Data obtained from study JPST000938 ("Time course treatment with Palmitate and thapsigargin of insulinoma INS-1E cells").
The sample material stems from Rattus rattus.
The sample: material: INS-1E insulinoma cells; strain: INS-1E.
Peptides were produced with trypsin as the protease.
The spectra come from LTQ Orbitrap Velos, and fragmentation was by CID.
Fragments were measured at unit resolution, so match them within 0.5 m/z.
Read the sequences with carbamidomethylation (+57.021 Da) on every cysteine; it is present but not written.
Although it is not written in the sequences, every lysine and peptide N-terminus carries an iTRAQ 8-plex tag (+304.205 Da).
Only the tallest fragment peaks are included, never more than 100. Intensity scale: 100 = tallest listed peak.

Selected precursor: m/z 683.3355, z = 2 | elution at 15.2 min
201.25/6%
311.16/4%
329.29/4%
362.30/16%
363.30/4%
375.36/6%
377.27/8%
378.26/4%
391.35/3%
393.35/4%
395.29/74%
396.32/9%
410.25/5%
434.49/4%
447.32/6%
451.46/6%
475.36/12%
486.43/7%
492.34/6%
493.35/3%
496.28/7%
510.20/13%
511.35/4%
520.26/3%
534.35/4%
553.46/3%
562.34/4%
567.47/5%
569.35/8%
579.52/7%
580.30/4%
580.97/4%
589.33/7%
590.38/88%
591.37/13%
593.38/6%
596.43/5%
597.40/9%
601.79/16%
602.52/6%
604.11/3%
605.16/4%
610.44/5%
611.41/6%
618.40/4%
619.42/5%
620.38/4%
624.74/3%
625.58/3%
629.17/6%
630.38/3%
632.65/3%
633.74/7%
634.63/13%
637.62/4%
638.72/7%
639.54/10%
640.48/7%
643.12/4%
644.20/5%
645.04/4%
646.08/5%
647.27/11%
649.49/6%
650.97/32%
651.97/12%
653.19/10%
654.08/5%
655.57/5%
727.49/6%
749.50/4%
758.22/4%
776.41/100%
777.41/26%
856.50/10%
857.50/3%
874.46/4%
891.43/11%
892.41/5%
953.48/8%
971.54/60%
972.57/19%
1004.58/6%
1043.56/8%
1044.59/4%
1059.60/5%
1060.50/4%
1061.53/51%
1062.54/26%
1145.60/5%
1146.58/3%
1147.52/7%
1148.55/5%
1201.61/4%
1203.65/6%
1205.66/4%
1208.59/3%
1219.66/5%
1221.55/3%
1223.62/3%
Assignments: 395.29: y3; 510.20: y4; 776.41: y6; 891.43: y7; 1004.58: y8; 362.30: b1; 475.36: b2; 590.38: b3; 727.49: b4; 856.50: b5; 971.54: b6; 377.27: y3-18; 492.34: y4-18; 953.48: b6-18; 447.32: a2; 562.34: a3; 363.30: b1 M+1; 396.32: y3 M+1; 511.35: y4 M+1; 591.37: b3 M+1; 777.41: y6 M+1; 857.50: b5 M+1; 892.41: y7 M+1; 972.57: b6 M+1
First choice: GLDHEDYGR (0.99)
Formula: C51[13C]7H88N17[15N]O20
Calculated monoisotopic mass: 1364.6627 Da
Mass error: -4.6 ppm
Share of listed intensity explained: 50%
Neutral mass: 1364.656 Da
Order taken from the database: Y7-R9